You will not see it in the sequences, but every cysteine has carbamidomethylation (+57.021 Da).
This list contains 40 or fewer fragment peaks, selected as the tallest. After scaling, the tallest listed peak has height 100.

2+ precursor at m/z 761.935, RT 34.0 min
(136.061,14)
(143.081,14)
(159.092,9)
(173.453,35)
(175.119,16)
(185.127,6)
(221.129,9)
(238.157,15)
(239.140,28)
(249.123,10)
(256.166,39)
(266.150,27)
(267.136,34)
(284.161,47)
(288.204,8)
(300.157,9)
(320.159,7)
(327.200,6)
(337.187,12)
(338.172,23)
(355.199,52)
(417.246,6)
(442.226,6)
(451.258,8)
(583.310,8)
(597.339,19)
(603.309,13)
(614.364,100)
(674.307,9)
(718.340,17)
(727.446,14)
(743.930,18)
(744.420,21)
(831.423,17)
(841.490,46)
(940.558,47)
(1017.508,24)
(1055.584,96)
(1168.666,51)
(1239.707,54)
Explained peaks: nothing assigned
Putative IDs: none found

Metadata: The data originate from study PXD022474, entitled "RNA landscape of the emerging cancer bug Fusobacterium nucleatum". The biological material was derived from Fusobacterium nucleatum subsp. nucleatum ATCC 23726. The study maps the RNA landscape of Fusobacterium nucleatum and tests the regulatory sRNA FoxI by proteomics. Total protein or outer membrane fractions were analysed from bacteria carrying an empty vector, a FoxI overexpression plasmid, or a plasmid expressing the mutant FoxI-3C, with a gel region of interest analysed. Experimental condition: strain: ATCC 23726. Peptides were produced with trypsin as the protease. Instrument used: Orbitrap Fusion. Fragmentation used: HCD.